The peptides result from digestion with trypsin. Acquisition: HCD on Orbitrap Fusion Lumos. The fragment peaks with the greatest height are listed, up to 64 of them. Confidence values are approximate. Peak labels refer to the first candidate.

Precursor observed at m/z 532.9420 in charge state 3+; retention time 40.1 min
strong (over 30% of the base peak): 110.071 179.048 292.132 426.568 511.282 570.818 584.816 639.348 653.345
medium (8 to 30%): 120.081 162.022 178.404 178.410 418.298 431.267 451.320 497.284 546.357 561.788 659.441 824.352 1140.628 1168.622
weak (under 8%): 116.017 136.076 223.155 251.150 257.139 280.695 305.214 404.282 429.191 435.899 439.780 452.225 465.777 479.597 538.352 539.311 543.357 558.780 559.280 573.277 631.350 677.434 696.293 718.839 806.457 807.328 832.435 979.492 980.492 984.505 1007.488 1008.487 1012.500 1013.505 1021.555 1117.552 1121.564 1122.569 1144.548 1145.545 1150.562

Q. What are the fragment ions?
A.
* 110.071 = immonium H
* 584.816 = b7++
* 179.048 = y1
* 653.345 = b8++
* 511.282 = b6++
* 292.132 = y2
* 1140.628 = a7
* 120.081 = immonium F
* 1168.622 = b7
* 431.267 = b5++
* 543.357 = b2-NH3
* 1021.555 = b6
* 429.191 = y3
* 404.282 = b1
* 305.214 = intact tag
* 251.150 = HL internal
* 223.155 = HL-CO internal
* 280.695 = b2++

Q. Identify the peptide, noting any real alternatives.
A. [TMTpro]-VRPGFC[Carbamidomethyl]FHLC[Carbamidomethyl]
ID confidence: confident, 99%
Next best: nothing close